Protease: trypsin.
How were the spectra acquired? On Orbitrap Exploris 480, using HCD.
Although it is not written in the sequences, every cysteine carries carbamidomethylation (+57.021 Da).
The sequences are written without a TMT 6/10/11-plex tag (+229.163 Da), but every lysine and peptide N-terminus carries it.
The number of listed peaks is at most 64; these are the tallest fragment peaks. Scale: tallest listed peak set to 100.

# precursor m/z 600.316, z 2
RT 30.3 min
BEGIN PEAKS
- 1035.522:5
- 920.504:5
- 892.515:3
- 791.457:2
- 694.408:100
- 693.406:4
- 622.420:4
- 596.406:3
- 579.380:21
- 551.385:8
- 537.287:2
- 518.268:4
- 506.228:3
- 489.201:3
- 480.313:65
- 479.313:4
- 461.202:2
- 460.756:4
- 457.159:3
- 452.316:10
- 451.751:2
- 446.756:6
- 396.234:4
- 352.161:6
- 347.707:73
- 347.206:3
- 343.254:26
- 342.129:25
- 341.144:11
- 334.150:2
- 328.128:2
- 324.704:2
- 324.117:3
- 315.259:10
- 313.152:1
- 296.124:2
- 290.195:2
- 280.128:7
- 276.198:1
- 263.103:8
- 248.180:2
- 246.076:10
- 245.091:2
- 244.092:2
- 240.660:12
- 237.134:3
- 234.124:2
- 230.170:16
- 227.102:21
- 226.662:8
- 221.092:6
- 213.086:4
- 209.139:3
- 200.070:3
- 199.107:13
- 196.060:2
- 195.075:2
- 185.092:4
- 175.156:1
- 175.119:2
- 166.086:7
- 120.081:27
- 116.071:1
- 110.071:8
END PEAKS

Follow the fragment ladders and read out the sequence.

The precursor sits at m/z 600.316 with charge 2+, so the neutral mass is 1198.617 Da.

y ladder, read from the C-terminal end, beginning with water plus a proton (19.018):
y1 166.086: +147.068 = F
y2 280.128: +114.042 = N
y4 506.228: +226.100 = a gap that may be E + P (this step gives no order)
MH+ exceeds the last y ion by 693.40, corresponding to a stretch that the mass alone does not identify

The b ladder begins at 1.007 (a proton) and is read from the N-terminus:
b1 343.254: +342.247 = L/I with the terminal +229.16
b2 480.313: +137.059 = H
b3 579.380: +99.067 = V
b4 694.408: +115.028 = D
b5 791.457: +97.049 = P
b6 920.504: +129.047 = E
Gap from the last b ion to MH+ - H2O: 261.11 = a gap that may be F + N (this step gives no order)

The match is the peptide LHVDPENF. Its calculated mass is 1198.619 Da. These steps cannot tell L from I.

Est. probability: 0.99
Assigned peaks:
166.086  y1
280.128  y2
506.228  y4
343.254  b1
480.313  b2
579.380  b3
694.408  b4
347.707  b4^2
791.457  b5
396.234  b5^2
920.504  b6
460.756  b6^2
263.103  y2-NH3
489.201  y4-NH3
451.751  b6-H2O^2
315.259  a1
452.316  a2
551.385  a3
185.092  internal-DP-CO
199.107  internal-PE-CO
209.139  internal-HV-CO
213.086  internal-DP
227.102  internal-PE
237.134  internal-HV
244.092  internal-EN
324.117  internal-DPE-H2O
341.144  internal-PEN
342.129  internal-DPE
352.161  internal-HVD
110.071  imm(H)
120.081  imm(F)
230.170  cleaved tag